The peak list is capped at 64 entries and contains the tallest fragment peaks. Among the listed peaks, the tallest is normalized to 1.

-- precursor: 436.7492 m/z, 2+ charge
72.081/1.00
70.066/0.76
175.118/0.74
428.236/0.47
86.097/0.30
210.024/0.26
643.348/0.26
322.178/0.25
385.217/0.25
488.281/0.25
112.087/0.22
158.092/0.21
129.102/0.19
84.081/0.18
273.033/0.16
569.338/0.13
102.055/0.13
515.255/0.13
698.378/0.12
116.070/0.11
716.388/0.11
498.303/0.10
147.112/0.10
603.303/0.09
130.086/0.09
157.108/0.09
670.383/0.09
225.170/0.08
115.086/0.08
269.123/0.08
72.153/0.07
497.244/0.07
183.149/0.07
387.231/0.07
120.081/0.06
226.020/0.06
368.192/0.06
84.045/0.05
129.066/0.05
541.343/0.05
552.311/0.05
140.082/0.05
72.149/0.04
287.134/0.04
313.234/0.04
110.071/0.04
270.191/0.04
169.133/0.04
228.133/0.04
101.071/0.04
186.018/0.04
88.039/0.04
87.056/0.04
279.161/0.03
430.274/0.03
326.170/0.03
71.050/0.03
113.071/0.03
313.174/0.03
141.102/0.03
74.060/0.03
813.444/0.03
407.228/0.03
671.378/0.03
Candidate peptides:
- RLDLAER, 0.99
Formula: C36H65N13O12; Share of listed intensity explained: 43%; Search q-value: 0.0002; Taxon: Nitrospira moscoviensis; Order not shown by the fragments: none
Identified fragments:
m/z 84.045: imm(E-H2O)
m/z 86.097: imm(L/I)
m/z 88.039: imm(D)
m/z 102.055: imm(E)
m/z 112.087: imm(R-NH3)
m/z 157.108: y(1)-H2O
m/z 158.092: y(1)-NH3
m/z 175.118: y(1)
m/z 270.191: b(2)
m/z 287.134: y(2)-NH3
m/z 368.192: b(3)-NH3
m/z 385.217: b(3)
m/z 428.236: precursor-NH3++
m/z 488.281: y(4)
m/z 498.303: b(4)
m/z 541.343: a(5)
m/z 552.311: b(5)-NH3
m/z 569.338: b(5)
m/z 603.303: y(5)
m/z 670.383: a(6)
m/z 698.378: b(6)
m/z 716.388: y(6)

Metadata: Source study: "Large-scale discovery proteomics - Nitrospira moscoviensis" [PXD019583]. Derived from Nitrospira moscoviensis. Sample details: run type: fraction series; strain: M-1; genome: NZ_CP011801.1; material: cells; medium: NOB mineral salts medium with nitrite; setting: membrane bioreactor, steady state; extract: soluble protein fraction, high pH reversed-phase fractionated; fraction: high pH fraction 2. Protein digestion was performed with trypsin. Instrument | Q Exactive.